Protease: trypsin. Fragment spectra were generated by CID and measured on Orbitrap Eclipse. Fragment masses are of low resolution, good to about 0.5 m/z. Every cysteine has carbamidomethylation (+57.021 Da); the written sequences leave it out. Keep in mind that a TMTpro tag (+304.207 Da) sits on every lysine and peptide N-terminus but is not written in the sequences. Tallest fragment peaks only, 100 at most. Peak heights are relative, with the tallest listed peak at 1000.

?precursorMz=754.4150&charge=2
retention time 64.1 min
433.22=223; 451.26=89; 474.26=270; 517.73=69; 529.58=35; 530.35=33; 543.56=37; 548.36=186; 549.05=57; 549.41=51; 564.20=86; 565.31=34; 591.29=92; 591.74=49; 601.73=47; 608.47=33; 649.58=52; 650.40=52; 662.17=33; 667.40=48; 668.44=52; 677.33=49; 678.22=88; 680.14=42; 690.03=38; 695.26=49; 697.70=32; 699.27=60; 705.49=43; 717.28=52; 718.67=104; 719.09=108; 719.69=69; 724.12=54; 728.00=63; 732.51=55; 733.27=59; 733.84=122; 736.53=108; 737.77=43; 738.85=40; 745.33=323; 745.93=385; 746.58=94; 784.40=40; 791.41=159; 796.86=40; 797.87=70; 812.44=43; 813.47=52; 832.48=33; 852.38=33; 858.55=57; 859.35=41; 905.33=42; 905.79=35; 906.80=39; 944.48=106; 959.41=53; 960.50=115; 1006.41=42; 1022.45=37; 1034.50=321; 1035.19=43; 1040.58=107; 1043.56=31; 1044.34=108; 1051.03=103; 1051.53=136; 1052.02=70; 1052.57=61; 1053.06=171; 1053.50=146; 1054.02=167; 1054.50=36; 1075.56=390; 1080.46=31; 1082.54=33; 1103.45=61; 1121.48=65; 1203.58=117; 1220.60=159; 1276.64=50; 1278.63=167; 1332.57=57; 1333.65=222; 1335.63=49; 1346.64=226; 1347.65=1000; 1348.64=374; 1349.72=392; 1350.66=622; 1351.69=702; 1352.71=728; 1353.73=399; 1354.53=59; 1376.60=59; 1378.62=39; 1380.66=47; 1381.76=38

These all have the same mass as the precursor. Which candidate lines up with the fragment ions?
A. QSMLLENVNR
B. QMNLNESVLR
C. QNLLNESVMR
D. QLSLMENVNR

B
b and y ions matched: 4 for A, 13 for B, 4 for C and 5 for D.

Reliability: 0.99
Peak annotations:
1075.56  y9+
745.33  precursor-H2O++
1034.50  b6+
474.26  y4+
433.22  b1+
1333.65  b9+
791.41  b4+
1220.60  b8+
1203.58  b8-NH3+
944.48  y8+
678.22  b3+
564.20  b2+
1121.48  b7+
1103.45  b7-H2O+
699.27  y6-H2O+
650.40  a3+
717.28  y6+
813.47  y7-NH3+
812.44  y7-H2O+
565.31  b2+ M+1